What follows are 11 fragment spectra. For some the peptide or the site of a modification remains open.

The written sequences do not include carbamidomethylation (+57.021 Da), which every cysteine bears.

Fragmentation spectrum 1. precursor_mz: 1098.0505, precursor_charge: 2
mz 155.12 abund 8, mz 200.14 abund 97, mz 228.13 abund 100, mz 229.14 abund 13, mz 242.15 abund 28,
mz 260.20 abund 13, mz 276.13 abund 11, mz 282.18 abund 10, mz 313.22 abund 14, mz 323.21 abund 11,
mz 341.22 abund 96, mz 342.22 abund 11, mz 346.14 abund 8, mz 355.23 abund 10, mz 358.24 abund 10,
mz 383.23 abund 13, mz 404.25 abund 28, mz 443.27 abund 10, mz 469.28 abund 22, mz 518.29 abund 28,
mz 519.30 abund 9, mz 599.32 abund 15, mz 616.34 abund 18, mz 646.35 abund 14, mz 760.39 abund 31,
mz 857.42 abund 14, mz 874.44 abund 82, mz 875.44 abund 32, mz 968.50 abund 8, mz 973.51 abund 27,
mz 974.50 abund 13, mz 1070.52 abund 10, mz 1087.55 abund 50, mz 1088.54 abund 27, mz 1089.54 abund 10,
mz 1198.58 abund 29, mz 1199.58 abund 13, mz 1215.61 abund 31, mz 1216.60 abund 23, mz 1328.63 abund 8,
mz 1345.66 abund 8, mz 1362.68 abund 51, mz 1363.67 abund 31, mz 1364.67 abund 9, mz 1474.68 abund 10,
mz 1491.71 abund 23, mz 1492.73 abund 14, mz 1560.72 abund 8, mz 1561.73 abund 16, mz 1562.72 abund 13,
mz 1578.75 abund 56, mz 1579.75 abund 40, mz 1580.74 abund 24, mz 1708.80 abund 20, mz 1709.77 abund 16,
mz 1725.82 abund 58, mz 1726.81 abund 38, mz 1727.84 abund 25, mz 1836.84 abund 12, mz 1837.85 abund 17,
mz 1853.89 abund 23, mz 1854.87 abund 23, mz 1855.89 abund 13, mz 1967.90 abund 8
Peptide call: no peptide assigned

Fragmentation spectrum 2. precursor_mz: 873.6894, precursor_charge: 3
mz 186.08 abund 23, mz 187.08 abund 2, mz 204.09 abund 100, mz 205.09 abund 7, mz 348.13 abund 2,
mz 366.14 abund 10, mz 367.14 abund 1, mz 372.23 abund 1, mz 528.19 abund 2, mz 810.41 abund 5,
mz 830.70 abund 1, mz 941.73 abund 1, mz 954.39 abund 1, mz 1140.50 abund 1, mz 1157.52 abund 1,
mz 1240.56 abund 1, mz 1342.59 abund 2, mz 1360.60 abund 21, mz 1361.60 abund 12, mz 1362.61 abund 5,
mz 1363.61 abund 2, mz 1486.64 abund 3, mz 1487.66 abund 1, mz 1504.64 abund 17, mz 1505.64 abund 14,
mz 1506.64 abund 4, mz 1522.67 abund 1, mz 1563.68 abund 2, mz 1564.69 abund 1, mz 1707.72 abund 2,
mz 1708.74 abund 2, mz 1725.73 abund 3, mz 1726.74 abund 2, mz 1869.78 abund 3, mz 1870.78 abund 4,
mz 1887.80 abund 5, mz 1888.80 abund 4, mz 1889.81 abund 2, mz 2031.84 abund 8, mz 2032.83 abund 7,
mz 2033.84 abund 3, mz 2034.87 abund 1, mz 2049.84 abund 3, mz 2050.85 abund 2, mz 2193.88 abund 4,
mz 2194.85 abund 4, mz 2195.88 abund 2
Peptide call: no reliable match

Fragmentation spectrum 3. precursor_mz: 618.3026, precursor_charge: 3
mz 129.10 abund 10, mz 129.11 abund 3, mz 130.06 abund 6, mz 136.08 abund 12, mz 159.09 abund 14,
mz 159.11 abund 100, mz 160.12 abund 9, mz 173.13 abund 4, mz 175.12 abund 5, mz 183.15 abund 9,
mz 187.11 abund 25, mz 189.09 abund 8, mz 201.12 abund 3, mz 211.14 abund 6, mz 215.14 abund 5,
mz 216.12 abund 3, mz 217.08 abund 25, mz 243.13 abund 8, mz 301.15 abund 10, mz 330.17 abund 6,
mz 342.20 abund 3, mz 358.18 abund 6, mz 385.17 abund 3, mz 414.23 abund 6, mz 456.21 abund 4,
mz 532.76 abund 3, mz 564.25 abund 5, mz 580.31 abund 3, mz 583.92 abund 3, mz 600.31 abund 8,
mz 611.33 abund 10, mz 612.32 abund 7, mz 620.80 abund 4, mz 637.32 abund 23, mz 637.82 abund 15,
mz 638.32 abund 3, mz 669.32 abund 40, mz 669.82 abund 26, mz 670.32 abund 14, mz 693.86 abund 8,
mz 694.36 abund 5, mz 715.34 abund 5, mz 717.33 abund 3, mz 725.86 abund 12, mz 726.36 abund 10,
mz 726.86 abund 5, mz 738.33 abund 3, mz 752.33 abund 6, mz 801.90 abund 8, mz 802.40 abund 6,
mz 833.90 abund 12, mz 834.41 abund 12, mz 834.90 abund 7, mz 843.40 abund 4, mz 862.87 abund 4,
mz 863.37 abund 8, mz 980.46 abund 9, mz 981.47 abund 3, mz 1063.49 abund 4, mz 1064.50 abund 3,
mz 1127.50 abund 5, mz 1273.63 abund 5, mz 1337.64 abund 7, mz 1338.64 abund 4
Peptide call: unknown

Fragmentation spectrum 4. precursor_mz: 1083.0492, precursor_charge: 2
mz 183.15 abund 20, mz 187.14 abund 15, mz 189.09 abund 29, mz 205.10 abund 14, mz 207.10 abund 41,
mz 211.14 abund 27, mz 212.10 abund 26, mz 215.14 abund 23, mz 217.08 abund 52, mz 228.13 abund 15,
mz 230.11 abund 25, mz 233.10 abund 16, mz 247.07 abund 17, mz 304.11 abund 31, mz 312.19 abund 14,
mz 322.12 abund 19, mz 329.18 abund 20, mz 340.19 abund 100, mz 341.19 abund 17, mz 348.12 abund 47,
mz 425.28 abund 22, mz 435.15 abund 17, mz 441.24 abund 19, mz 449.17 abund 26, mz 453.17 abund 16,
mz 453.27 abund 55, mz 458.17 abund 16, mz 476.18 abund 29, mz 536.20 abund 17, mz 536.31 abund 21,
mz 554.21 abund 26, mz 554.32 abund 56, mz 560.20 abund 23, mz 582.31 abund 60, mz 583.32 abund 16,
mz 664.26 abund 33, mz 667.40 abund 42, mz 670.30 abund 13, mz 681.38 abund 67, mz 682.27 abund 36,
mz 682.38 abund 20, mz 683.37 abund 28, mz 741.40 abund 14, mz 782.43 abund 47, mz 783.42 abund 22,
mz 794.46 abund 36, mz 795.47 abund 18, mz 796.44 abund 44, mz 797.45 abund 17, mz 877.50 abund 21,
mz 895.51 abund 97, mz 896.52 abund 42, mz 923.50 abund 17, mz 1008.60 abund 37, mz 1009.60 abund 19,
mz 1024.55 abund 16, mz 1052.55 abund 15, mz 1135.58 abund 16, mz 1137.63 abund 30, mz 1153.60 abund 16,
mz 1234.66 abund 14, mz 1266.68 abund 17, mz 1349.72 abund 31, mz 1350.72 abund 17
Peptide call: unassigned

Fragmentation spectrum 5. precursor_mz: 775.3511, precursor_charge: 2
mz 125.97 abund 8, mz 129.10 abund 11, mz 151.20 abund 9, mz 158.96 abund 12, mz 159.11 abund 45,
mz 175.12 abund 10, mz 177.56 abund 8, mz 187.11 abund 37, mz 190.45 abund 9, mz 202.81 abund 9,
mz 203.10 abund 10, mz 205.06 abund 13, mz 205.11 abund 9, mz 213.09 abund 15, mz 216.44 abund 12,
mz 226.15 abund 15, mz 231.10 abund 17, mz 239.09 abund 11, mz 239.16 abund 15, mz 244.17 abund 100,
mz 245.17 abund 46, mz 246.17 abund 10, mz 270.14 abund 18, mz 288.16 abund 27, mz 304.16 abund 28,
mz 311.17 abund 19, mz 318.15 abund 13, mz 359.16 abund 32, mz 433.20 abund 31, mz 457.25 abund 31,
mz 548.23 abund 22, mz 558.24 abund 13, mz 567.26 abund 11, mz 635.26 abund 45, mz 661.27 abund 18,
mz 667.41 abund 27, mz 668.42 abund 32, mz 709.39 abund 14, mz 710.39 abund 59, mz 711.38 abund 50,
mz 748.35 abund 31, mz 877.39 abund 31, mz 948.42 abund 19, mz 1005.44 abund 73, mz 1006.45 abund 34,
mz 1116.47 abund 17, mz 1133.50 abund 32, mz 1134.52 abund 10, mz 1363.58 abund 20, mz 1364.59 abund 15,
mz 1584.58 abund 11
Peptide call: no confident match

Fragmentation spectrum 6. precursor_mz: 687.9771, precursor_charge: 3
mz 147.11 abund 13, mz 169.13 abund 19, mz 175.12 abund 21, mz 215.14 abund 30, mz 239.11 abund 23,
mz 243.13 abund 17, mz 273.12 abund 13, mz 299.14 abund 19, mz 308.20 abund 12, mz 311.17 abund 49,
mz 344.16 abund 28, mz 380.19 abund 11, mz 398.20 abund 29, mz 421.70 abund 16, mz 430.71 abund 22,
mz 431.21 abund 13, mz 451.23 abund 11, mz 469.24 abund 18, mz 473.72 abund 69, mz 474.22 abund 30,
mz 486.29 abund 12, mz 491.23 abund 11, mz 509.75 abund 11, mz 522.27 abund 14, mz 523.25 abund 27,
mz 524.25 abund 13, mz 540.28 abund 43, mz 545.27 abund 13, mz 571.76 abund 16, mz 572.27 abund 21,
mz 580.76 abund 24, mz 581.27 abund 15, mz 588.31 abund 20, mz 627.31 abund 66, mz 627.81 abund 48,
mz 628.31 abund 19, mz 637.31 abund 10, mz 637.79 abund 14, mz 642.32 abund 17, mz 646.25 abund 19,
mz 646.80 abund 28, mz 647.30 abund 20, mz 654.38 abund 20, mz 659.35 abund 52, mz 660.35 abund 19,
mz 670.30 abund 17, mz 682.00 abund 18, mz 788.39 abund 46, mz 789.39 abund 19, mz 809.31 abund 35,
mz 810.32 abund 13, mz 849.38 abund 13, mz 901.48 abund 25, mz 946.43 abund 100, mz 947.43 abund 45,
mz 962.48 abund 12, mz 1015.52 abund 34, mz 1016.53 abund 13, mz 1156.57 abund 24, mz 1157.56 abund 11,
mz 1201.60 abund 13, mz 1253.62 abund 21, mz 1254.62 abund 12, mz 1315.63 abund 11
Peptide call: none found

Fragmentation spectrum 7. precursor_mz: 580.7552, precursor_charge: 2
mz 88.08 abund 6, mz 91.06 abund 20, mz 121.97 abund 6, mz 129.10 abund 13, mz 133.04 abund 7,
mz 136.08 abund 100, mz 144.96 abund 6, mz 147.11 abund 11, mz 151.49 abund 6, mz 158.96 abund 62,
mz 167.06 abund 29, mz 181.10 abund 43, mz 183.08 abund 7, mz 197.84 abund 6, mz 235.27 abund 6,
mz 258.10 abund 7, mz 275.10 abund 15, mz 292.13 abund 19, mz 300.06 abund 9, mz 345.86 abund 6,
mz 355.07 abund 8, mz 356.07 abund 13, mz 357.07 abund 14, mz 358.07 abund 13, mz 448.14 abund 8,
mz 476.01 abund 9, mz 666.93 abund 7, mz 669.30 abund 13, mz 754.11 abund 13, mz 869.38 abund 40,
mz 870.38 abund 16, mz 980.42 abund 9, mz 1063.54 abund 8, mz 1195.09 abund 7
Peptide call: unassigned

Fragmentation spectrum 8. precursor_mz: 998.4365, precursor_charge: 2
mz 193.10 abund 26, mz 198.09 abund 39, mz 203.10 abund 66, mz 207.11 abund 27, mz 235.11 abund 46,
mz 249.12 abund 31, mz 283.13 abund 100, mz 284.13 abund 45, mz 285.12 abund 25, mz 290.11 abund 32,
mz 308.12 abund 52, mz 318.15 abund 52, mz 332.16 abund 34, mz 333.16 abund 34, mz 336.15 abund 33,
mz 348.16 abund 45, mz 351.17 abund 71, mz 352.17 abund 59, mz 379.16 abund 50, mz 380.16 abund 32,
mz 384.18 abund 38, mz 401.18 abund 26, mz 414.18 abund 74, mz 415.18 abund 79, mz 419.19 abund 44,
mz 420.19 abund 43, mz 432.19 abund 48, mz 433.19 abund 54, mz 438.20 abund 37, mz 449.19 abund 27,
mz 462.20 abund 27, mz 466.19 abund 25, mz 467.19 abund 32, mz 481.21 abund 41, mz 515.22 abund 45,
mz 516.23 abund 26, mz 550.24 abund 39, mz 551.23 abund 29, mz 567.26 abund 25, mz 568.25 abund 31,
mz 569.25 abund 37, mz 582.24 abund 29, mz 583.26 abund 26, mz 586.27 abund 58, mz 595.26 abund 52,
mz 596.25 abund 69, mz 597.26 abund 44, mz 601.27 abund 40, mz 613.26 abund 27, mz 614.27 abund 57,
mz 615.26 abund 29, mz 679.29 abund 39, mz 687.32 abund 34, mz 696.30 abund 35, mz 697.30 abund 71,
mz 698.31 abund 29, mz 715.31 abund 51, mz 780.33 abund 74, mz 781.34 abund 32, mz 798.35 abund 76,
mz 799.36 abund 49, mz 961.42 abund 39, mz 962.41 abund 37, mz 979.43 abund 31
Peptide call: unknown

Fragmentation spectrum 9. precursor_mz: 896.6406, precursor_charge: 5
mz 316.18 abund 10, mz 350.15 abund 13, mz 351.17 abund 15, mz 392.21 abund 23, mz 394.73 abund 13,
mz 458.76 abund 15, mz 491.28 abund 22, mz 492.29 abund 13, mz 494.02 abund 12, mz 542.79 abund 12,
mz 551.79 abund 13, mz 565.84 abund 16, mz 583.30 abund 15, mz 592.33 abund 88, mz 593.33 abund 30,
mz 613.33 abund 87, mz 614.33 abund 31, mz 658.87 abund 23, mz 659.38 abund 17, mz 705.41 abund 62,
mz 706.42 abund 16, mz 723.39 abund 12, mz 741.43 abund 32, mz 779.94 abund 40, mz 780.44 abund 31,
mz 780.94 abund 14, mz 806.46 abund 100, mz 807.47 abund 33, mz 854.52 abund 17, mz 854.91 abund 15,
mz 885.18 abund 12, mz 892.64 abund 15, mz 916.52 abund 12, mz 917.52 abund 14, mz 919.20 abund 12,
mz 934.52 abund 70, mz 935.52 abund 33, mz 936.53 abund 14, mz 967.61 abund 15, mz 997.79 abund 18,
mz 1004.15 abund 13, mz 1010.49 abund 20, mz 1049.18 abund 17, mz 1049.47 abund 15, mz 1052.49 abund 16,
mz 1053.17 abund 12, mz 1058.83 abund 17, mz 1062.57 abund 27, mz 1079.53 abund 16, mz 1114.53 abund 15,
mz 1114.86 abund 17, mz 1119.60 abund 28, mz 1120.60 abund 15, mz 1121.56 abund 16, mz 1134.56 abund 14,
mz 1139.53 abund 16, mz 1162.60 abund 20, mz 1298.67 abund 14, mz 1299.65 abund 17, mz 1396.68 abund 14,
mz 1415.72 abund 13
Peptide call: none found

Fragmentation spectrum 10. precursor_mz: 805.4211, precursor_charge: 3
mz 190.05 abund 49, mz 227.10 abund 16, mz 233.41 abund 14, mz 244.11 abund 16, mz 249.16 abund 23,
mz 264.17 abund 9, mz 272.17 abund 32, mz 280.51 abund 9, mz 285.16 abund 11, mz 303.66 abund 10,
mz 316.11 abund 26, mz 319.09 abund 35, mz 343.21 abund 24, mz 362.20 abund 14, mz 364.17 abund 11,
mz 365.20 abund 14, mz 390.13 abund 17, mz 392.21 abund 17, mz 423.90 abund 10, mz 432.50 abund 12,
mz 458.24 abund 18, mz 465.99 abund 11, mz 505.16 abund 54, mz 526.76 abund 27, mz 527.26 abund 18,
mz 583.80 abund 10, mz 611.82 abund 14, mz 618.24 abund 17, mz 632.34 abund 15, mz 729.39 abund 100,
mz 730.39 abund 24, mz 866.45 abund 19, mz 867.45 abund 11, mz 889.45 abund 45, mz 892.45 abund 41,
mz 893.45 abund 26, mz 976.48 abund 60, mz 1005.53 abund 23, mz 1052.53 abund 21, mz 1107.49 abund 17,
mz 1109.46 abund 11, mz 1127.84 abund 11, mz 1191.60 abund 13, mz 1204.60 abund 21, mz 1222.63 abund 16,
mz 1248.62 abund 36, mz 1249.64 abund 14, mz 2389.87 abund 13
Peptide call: not identified

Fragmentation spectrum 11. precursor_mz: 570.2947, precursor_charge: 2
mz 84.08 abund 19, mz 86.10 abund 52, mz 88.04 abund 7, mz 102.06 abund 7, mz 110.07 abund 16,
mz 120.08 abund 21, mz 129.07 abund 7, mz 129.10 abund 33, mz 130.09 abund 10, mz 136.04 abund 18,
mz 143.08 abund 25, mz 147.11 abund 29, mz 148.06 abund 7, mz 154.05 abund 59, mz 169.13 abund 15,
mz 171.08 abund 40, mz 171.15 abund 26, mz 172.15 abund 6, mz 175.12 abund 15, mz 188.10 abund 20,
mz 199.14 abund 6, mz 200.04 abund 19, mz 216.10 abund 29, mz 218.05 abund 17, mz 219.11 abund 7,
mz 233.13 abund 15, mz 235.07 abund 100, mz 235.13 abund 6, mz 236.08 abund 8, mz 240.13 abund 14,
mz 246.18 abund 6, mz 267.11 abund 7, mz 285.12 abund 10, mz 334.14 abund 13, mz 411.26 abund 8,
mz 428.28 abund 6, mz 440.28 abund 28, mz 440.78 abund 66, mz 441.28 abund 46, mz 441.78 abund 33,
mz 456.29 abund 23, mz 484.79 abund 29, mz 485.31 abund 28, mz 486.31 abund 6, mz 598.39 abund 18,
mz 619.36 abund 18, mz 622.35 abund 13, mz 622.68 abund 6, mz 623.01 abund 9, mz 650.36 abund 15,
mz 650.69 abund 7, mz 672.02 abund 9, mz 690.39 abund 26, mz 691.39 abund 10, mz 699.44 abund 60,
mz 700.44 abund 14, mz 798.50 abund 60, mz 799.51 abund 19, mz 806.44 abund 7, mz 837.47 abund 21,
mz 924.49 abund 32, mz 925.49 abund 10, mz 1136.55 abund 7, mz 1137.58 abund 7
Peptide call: NTSFAYPAIR, fairly confident
Precursor error: -2.0 ppm | Residues the ladder does not order: N1-T2, P7-I9
Annotated peaks:
m/z 86.10: immonium L/I
m/z 120.08: immonium F
m/z 136.04: immonium Y
m/z 175.12: y1
m/z 188.10: a2
m/z 199.14: b2-NH3
m/z 216.10: b2
m/z 285.12: b3-H2O
m/z 456.29: y4
m/z 619.36: y5
m/z 690.39: y6
m/z 691.39: y6 M+1
m/z 837.47: y7
m/z 924.49: y8
m/z 925.49: y8 M+1

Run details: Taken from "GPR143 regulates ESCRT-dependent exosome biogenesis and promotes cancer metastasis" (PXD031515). The sample was prepared from Homo sapiens. The study asks how the atypical GPCR GPR143 controls ESCRT-dependent exosome biogenesis and exosome cargo in cancer cells. Proteins from either purified exosomes or GPR143-FLAG immunoprecipitates were separated by SDS gel, sliced and analysed by LC-MS/MS. The runs appear to compare GPR143-overexpressing samples (O) with vector controls (V), two samples each cut into nine gel slices. The instrument was Q Exactive. Fragment tolerance: 0.5 m/z.